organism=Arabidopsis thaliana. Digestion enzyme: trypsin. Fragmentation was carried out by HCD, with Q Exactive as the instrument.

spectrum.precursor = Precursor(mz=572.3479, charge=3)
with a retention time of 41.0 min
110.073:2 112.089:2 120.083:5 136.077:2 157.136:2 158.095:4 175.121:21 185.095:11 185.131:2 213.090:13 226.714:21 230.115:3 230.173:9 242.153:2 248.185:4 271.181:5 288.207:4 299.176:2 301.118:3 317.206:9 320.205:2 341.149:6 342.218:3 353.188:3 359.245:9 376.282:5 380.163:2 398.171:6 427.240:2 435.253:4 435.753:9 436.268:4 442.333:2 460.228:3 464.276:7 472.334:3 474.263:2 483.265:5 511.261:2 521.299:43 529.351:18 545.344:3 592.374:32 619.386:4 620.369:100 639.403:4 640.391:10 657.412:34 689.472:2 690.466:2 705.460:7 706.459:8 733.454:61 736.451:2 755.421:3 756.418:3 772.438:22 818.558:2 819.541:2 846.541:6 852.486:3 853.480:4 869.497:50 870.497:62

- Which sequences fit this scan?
  (+229.16)-SFGVLIPDQGIALR
Confidence: near certain

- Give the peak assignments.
  y1 = 175.121, y2 = 288.207, y3 = 359.245, y4 = 472.334, y5 = 529.351, y6 = 657.412, y7 = 772.438, y8 = 869.497, y8 2+ = 435.253, b1 = 317.206, b2 = 464.276, b3 = 521.299, b4 = 620.369, b5 = 733.454, b6 = 846.541, y1-NH3 = 158.095, y2-NH3 = 271.181, y3-NH3 = 342.218, y6-NH3 = 640.391, y7-NH3 = 755.421, a4 = 592.374, a5 = 705.460, internal IA-CO = 157.136, internal PD-CO = 185.095, internal IA = 185.131, internal PD = 213.090, internal GIA = 242.153, internal QGI = 299.176, internal DQG = 301.118, internal PDQ = 341.149, internal PDQG = 398.171, internal PDQGI = 511.261, imm(R-NH3) = 112.089, imm(F) = 120.083, tag ion = 230.173